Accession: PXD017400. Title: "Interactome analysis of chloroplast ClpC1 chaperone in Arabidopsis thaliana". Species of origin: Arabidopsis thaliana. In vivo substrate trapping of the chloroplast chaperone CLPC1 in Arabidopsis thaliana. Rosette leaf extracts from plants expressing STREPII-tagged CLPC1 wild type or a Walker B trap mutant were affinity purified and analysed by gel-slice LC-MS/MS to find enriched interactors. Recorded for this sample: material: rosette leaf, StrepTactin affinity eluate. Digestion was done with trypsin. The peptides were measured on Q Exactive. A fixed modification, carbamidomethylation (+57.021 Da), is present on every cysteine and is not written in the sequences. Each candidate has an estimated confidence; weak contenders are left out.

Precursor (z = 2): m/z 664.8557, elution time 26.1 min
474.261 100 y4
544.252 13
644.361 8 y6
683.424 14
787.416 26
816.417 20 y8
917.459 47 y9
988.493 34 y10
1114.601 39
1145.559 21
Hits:
1. LNLATGDAVPETK [highly likely]
Modified residues: none | Molecular formula: C57H97N15O21 | Precursor mass error: -1.1 ppm | Bonds covered: 5 of 12 | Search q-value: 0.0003 | Neutral mass: 1327.697 Da | Residues the ladder does not order: L1-L3, G6-D7, A8-V9, P10-K13